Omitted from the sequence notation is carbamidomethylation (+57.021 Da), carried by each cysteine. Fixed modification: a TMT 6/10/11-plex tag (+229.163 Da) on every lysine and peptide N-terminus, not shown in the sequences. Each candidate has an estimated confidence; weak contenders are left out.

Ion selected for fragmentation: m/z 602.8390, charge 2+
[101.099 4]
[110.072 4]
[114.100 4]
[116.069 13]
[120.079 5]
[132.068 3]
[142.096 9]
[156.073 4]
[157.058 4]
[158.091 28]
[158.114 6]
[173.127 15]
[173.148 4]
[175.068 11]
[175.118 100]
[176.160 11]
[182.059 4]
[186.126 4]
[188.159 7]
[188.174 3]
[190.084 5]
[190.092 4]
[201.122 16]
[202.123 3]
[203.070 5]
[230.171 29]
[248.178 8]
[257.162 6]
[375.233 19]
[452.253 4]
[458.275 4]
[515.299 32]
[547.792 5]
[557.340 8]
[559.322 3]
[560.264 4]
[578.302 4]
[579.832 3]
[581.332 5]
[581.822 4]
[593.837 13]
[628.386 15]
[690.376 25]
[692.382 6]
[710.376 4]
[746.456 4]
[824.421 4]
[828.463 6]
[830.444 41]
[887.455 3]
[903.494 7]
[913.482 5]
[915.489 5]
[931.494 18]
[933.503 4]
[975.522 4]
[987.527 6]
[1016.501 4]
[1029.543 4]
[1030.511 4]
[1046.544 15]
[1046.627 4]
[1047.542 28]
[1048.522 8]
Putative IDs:
  GLDLSDTVR	highly likely, 95%
Chemical formula: C48[13C]4H90N13[15N]O18
Monoisotopic mass: 1203.6662 Da
Mass error: -2.3 ppm
Explained intensity: 58%
Backbone bonds with an ion: 5 of 8
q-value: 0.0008
Measured neutral mass: 1203.663 Da
Fragment matches: 158.091 [y1-NH3] | 173.127 [internal LS-CO] | 175.118 [y1] | 201.122 [internal LS] | 202.123 [internal LS 13C] | 230.171 [cleaved tag] | 257.162 [y2-NH3] | 375.233 [y3] | 515.299 [b3] | 560.264 [y5-NH3] | 593.837 [parent-H2O(2+)] | 628.386 [b4] | 690.376 [y6] | 830.444 [b6] | 903.494 [a7] | 913.482 [b7-H2O] | 931.494 [b7]

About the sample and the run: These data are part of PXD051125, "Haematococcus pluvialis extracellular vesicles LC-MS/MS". The sample: organism: Haematococcus pluvialis; material: extracellular vesicles from culture medium; treatment: high light (350 µmol/m2/s) and sodium acetate (45 mM) stress; extract: exosome protein extraction kit, tryptic peptides; method: TMT labelling, HPLC fractionation, LC-MS/MS. The proteins underwent trypsin digestion.